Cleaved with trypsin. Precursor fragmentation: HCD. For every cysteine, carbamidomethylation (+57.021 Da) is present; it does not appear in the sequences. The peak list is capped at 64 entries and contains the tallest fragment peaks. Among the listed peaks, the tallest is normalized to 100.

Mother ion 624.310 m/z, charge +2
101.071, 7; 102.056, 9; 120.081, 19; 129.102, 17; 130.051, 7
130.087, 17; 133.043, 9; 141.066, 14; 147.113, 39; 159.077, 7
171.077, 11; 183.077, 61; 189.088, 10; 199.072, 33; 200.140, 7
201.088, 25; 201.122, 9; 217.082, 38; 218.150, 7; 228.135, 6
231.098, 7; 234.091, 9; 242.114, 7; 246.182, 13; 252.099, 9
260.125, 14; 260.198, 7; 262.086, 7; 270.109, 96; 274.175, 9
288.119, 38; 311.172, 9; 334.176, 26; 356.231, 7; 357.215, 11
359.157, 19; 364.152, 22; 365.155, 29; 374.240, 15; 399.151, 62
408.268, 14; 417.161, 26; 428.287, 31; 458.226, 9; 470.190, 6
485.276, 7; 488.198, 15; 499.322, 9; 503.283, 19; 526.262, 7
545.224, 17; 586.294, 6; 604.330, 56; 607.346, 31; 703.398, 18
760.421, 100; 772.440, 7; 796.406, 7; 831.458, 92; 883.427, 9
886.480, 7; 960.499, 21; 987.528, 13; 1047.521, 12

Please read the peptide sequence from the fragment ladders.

Given a precursor m/z of 624.310 and a charge of 2+, the neutral mass equals 1246.605 Da.

y ladder, starting at 19.018 for water plus a proton, read from the C-terminus:
y1 147.113: +128.095 = K
y2 246.182: +99.069 = V
y3 374.240: +128.058 = Q
y4 503.283: +129.043 = E
y5 604.330: +101.047 = T
y6 703.398: +99.068 = V
y7 760.421: +57.023 = G
y8 831.458: +71.037 = A
y9 960.499: +129.041 = E
Delta (MH+ - last y): 287.11 = a gap that could be T + W

Take a proton (1.007) as the start and read the b series from the N-terminus:
b1 130.051: +129.044 = a gap consistent with E
b2 201.088: +71.037 = A
b3 288.119: +87.031 = S
b4 417.161: +129.042 = E
b5 488.198: +71.037 = A
b6 545.224: +57.026 = G

Result: {129.044}ASEAGVTEQVK, incomplete where a mass is shown.

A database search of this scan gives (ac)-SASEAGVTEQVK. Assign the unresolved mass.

The gap of 129.044 is (ac)-S, calculated 129.043.
The whole peptide comes to 1246.604 Da, against 1246.605 measured.

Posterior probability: 0.99
Peaks accounted for:
- y1+, 147.113
- y2+, 246.182
- y3+, 374.240
- y4+, 503.283
- y5+, 604.330
- y6+, 703.398
- y7+, 760.421
- y8+, 831.458
- y9+, 960.499
- b1+, 130.051
- b2+, 201.088
- b3+, 288.119
- b4+, 417.161
- b5+, 488.198
- b6+, 545.224
- y1-H2O+, 129.102
- y1-NH3+, 130.087
- y3-H2O+, 356.231
- y3-NH3+, 357.215
- y4-H2O+, 485.276
- b2-H2O+, 183.077
- b3-H2O+, 270.109
- b4-H2O+, 399.151
- b5-H2O+, 470.190
- a1+, 102.056
- a3+, 260.125
- internal AS-H2O, 141.066
- internal AS, 159.077
- internal SE-CO, 189.088
- internal SE-H2O, 199.072
- internal QV-CO, 200.140
- internal VT, 201.122
- internal SE, 217.082
- internal QV, 228.135
- internal TE, 231.098
- internal TEQ, 359.157
- internal VTEQ, 458.226
- Imm-Q, 101.071